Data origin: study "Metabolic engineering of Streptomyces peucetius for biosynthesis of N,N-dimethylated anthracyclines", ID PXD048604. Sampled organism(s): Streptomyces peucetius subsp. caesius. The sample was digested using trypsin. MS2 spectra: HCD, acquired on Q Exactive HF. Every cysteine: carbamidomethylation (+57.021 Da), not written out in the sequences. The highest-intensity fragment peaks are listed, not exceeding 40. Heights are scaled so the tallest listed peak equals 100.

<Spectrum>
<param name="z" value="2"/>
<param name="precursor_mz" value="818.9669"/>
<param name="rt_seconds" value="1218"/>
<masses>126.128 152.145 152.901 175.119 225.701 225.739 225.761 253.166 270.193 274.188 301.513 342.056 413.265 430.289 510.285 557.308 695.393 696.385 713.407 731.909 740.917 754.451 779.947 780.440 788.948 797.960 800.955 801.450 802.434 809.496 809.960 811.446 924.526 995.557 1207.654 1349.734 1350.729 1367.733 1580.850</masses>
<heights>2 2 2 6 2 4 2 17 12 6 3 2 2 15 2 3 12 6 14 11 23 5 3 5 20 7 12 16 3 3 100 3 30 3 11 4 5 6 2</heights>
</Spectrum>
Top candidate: LRPAVSGKDAPDRVR - 0.99
Mods: none | Molecular formula: C69H121N25O21 | Calculated mass: 1635.9169 Da | Matched intensity: 68% | Bond coverage: 7 of 14 | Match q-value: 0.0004 | Order not shown by the fragments: L1-R2, P3-K8, P11-D12
Explained peaks:
175.119	y1
253.166	b2-NH3
270.193	b2
274.188	y2
413.265	y3-NH3
430.289	y3
695.393	y6-H2O
696.385	y6-NH3
713.407	y6
731.909	b14++
809.496	b8
809.960	p-H2O++
924.526	b9
995.557	b10
1207.654	b12
1349.734	y13-H2O
1350.729	y13-NH3
1367.733	y13